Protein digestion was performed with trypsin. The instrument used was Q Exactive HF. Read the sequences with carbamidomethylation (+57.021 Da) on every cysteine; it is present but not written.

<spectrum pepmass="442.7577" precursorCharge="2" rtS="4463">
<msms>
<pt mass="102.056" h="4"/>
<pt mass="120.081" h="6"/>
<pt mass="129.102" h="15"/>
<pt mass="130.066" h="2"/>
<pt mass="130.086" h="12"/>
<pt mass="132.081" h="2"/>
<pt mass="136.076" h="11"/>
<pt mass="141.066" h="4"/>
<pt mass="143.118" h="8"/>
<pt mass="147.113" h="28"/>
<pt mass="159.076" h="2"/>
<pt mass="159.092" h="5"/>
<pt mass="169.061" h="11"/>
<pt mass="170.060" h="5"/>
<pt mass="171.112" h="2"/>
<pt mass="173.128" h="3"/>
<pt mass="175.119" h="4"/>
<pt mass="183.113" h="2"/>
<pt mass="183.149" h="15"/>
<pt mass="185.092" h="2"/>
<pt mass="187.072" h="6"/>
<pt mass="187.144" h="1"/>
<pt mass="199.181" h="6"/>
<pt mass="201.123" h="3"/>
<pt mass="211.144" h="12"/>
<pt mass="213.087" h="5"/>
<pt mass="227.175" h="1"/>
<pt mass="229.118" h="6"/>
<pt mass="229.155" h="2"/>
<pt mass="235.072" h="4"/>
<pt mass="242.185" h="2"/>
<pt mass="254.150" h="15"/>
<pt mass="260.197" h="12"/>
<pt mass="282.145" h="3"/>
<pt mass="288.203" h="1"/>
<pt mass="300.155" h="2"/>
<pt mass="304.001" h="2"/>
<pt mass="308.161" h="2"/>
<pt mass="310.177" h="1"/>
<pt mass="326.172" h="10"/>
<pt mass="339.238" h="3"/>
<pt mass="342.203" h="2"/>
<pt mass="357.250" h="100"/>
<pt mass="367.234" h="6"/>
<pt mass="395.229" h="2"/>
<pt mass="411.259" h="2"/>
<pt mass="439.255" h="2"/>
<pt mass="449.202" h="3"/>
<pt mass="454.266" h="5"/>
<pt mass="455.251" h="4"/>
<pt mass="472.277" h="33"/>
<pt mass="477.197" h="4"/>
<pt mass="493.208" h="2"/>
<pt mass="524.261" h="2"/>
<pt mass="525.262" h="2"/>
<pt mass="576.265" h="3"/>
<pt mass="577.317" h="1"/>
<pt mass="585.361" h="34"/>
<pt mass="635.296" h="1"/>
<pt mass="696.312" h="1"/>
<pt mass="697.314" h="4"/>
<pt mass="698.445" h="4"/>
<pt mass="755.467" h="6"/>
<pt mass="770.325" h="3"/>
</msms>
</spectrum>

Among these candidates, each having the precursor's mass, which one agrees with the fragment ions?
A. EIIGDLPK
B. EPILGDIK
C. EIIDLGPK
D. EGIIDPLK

Pick D, EGIIDPLK. The b and y ion matches total 4 for A, 3 for B, 2 for C and 9 for D.

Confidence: high, 99%
Annotated peaks: 147.11 [y(1)]; 260.20 [y(2)]; 357.25 [y(3)]; 472.28 [y(4)]; 585.36 [y(5)]; 698.45 [y(6)]; 755.47 [y(7)]; 187.07 [b(2)]; 300.16 [b(3)]; 129.10 [y(1)-H2O]; 130.09 [y(1)-NH3]; 242.19 [y(2)-H2O]; 339.24 [y(3)-H2O]; 454.27 [y(4)-H2O]; 455.25 [y(4)-NH3]; 169.06 [b(2)-H2O]; 282.15 [b(3)-H2O]; 395.23 [b(4)-H2O]; 102.06 [a(1)]; 159.08 [a(2)]; 143.12 [int(GI-CO)]; 171.11 [int(GI)]; 183.15 [int(PL-CO)]; 185.09 [int(DP-CO)]; 199.18 [int(II-CO)]; 201.12 [int(ID-CO)]; 211.14 [int(PL)]; 213.09 [int(DP)]; 227.18 [int(II)]; 229.12 [int(ID)]; 326.17 [int(IDP)]; 342.20 [int(IID)]; 439.26 [int(IIDP)]